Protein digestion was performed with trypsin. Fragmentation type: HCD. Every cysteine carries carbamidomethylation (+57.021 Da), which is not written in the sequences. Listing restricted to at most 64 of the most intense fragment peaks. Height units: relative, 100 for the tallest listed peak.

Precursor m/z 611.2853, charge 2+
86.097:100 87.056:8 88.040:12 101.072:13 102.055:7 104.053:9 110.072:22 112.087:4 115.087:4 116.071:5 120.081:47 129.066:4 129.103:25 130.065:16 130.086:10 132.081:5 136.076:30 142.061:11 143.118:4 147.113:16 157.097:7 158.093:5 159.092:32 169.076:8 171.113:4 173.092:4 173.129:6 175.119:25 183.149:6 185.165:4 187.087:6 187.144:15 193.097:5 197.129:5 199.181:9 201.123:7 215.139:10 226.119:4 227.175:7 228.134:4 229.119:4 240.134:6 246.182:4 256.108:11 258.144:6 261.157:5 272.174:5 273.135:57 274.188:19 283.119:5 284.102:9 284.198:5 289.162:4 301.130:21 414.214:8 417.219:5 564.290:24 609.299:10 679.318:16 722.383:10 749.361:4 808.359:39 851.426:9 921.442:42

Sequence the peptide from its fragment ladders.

With m/z 611.2853 and charge 2+, the precursor has a neutral mass of 1220.556 Da.

y series (read from the C-terminus; start 19.018, water plus a proton):
y1 175.119: +156.101 = R
y2 289.162: +114.043 = N
y3 417.219: +128.057 = Q
y4 564.290: +147.071 = F
y5 679.318: +115.028 = D
y6 808.359: +129.041 = E
y7 921.442: +113.083 = L/I
Delta (MH+ - last y): 300.12 = possibly H + Y, or N + W

Starting from a proton (1.007), the b series reads from the N-terminus:
b2 301.130: +300.123 = possibly H + Y, or N + W
b3 414.214: +113.084 = L/I

So far the sequence reads <300.123>LEDFQNR, with masses in place of the unread parts. L is written for L/I.

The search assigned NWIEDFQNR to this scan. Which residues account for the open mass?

NW weighs 300.122, for the gap of 300.123.
The peptide's calculated mass is 1220.557 Da.

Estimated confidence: near certain
Peaks accounted for: y(1)+ 175.119; y(2)+ 289.162; y(3)+ 417.219; y(4)+ 564.290; y(5)+ 679.318; y(6)+ 808.359; y(7)+ 921.442; b(2)+ 301.130; b(3)+ 414.214; y(1)-NH3+ 158.093; b(2)-H2O+ 283.119; b(2)-NH3+ 284.102; a(1)+ 87.056; a(2)+ 273.135; L/I immonium 86.097; D immonium 88.040; Q immonium 101.072; E immonium 102.055; R-NH3 immonium 112.087; F immonium 120.081; W immonium 159.092